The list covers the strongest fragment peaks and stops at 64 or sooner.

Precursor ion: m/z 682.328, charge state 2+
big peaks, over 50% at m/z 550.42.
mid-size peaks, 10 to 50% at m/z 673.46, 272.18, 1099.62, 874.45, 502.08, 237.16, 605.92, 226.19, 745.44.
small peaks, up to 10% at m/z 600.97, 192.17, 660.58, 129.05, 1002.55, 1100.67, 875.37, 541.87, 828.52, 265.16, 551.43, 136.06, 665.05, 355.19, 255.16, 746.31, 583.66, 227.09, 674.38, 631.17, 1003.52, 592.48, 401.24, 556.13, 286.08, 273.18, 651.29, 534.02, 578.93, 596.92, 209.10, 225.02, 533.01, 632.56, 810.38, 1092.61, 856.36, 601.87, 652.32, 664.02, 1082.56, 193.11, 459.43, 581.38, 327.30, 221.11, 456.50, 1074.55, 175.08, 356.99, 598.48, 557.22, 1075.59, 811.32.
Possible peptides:
* YTPKENETEPR - almost certain
Modified residues: none
Formula: C58H90N16O22
Calculated mass: 1362.6416 Da
Explained intensity: 68%
Cleavages seen: 7 of 10
Source protein: Peptidase S74 domain-containing protein (Ccel_1519, B8I245)
Protein positions: 316-326
Observed mass: 1362.641 Da
Residues the ladder does not order: N6-T8, P10-R11
Annotation: 272.18 [y2], 401.24 [y3], 745.44 [y6], 874.45 [y7], 1002.55 [y8], 502.08 [y8^2], 1099.62 [y9], 550.42 [y9^2], 600.97 [y10^2], 265.16 [b2], 255.16 [y2-17], 237.16 [a2], 673.46 [precursor-18^2], 746.31 [y6 iso1], 875.37 [y7 iso1], 1003.52 [y8 iso1], 1100.67 [y9 iso1]

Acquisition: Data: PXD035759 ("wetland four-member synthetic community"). Recorded for this sample: organism: Ruminiclostridium cellulolyticum + Desulfovibrio vulgaris + Methanospirillum hungatei + Methanosaeta concilii; strain: H10 + Hildenborough + JF-1 + GP6; material: cells (quad-culture cell pellet); medium: modified VM medium with 10 g/L cellulose. Protease for the digest: trypsin. Run on LTQ Orbitrap Elite, fragmented with HCD. The fragment scans are low resolution (about ±0.5 m/z).